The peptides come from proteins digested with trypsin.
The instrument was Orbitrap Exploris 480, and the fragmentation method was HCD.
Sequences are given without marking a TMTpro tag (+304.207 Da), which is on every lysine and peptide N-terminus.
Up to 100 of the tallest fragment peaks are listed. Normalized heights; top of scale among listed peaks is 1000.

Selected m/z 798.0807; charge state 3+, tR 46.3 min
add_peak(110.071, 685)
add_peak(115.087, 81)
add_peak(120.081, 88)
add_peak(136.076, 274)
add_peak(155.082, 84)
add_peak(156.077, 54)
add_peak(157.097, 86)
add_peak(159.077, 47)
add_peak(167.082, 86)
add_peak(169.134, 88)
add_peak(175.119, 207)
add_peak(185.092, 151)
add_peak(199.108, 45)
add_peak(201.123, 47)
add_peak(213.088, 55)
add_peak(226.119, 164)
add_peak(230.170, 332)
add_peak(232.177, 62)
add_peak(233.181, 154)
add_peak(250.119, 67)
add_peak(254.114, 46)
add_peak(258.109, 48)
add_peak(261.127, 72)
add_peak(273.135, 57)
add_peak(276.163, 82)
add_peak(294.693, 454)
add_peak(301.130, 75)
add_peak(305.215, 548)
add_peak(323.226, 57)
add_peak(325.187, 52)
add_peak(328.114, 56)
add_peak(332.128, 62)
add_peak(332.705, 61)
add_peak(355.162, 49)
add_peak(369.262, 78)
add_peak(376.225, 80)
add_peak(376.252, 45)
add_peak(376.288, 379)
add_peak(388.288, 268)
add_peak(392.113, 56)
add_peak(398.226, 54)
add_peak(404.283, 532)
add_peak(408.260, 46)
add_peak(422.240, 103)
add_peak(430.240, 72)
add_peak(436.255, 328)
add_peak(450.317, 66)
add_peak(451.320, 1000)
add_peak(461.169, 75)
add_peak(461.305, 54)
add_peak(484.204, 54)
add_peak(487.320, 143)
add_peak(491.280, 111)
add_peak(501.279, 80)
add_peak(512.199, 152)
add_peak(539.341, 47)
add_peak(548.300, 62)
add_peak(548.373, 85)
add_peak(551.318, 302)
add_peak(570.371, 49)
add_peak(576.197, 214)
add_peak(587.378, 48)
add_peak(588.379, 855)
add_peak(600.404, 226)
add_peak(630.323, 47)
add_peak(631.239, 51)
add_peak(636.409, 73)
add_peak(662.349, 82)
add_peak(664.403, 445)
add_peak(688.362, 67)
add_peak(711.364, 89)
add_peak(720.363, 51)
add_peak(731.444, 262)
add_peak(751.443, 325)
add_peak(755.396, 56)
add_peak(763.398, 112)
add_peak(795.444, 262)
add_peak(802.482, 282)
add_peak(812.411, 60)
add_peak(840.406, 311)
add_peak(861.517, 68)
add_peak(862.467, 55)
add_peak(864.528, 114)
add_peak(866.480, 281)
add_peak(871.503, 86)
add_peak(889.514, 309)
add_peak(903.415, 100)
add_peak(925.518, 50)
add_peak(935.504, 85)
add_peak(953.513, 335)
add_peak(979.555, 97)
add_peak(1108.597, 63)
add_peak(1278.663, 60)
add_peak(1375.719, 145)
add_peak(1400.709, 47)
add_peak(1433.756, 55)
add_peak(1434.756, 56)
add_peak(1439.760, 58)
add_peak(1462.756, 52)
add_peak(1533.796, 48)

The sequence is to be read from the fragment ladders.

Neutral precursor mass: 2391.220 Da, from m/z 798.0807 at charge 3+.

Take water plus a proton (19.018) as the start and read the y series from the C-terminus:
y1 451.320: +432.302 = K(+304.21)
y2 588.379: +137.059 = H
y3 751.443: +163.064 = Y
y4 864.528: +113.085 = L/I
y5 979.555: +115.027 = D
y6 1108.597: +129.042 = E
End of the y ladder to MH+: 1283.63 = an unread stretch

For the b series, read from the N-terminus and start from a proton (1.007):
b1 404.283: +403.276 = V with the terminal +304.21
b2 551.318: +147.035 = M(+15.99)
b3 664.403: +113.085 = L/I
b4 795.444: +131.041 = M
b5 866.480: +71.036 = A
b6 953.513: +87.033 = S

b 953.513 plus y 1108.597 differs from the neutral mass plus two protons by 331.12 = an unread stretch

What the steps support is VM(ox)LMAS{331.12}EDLYHK; they leave the rest open. Read L as L or I.

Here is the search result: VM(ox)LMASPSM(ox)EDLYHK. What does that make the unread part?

331.12: PSM(ox), 331.120 by calculation
Calculated mass 2391.213 Da; observed 2391.220 Da.

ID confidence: near certain
Interpreted peaks: 110.071 imm(H), 136.076 imm(Y), 157.097 int SP-CO, 159.077 int AS, 167.082 int SP-H2O, 185.092 int SP, 261.127 int M(ox)L, 273.135 int YH-CO, 294.693 y2^2, 301.130 int YH, 305.215 intact tag, 332.128 int PSM(ox), 376.225 y3^2, 376.288 a1, 392.113 int M(ox)ED, 404.283 b1, 451.320 y1, 461.169 int PSM(ox)E, 487.320 b2-CH4SO, 551.318 b2, 570.371 y2-H2O, 576.197 int PSM(ox)ED, 588.379 y2, 600.404 b3-CH4SO, 636.409 a3, 664.403 b3, 688.362 y9-CH4SO^2, 711.364 y9-H2O^2, 720.363 y9^2, 731.444 b4-CH4SO, 751.443 y3, 795.444 b4, 802.482 b5-CH4SO, 864.528 y4, 866.480 b5, 889.514 b6-CH4SO, 925.518 a6, 935.504 b6-H2O, 953.513 b6, 979.555 y5, 1108.597 y6, 1278.663 y8-CH4SO, 1375.719 y9-CH4SO, 1462.756 y10-CH4SO, 1533.796 y11-CH4SO